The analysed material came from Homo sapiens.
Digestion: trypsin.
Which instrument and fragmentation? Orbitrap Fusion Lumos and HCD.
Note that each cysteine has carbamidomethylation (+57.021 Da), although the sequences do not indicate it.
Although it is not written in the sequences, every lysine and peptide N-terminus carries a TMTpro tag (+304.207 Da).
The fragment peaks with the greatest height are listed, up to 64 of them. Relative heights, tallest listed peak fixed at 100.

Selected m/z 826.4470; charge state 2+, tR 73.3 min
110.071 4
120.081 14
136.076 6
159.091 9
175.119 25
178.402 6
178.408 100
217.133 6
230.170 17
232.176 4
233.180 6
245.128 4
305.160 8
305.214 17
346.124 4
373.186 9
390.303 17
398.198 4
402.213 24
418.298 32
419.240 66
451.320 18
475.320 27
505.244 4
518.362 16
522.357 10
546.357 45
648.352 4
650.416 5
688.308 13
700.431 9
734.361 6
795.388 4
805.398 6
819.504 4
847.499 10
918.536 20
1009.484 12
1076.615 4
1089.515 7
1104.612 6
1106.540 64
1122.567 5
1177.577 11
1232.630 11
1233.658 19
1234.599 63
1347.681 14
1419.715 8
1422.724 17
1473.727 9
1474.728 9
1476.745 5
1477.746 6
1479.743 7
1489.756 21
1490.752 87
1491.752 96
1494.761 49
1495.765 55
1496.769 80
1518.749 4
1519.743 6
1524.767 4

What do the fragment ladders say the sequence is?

With m/z 826.4470 and charge 2+, the precursor has a neutral mass of 1650.879 Da.

y ions: C-terminus first, starting mass water plus a proton (19.018):
y1 175.119: +156.101 = R
y3 419.240: +244.121 = a gap that fits F + P, or L/I + M (order open)
y5 734.361: +315.121 = a gap that fits E + W (order open)
y6 805.398: +71.037 = A
y8 1009.484: +204.086 = a gap that fits F + G (order open)
y9 1106.540: +97.056 = P
y10 1177.577: +71.037 = A
y11 1234.599: +57.022 = G
Step from the final y ion to the whole peptide (MH+): 417.29 = L/I with the terminal +304.21

Beginning at a proton (1.007), read the b ions from the N-terminus:
b1 418.298: +417.291 = L/I with the terminal +304.21
b2 475.320: +57.022 = G
b3 546.357: +71.037 = A
b5 700.431: +154.074 = a gap that fits G + P (order open)
b6 847.499: +147.068 = F
b7 918.536: +71.037 = A
b8 1104.612: +186.076 = W
b9 1233.658: +129.046 = E
Between the last b ion and the whole peptide (MH+ - H2O): 400.22 = residues not identified by this step

Across the two ladders, b 700.431 to the complement of y 1009.484: 57.02 = G

These steps get as far as LGAPGFAWE{244.121}R, leaving the gaps open. Each L may be isoleucine.

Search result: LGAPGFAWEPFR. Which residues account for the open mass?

244.121: PF, 244.121 by calculation
Calculated mass 1650.884 Da; observed 1650.879 Da.

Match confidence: confident
Fragment assignments: 120.08: F immonium, 159.09: W immonium, 175.12: y1, 217.13: internal-PF-CO, 245.13: internal-PF, 305.16: y2-NH3, 305.21: intact tag, 373.19: internal-APGF, 390.30: a1, 402.21: y3-NH3, 418.30: b1, 419.24: y3, 475.32: b2, 505.24: y8 2+, 518.36: a3, 546.36: b3, 688.31: internal-PGFAWE, 700.43: b5, 734.36: y5, 805.40: y6, 819.50: a6, 847.50: b6, 918.54: b7, 1009.48: y8, 1076.62: a8, 1089.52: y9-NH3, 1104.61: b8, 1106.54: y9, 1177.58: y10, 1233.66: b9, 1234.60: y11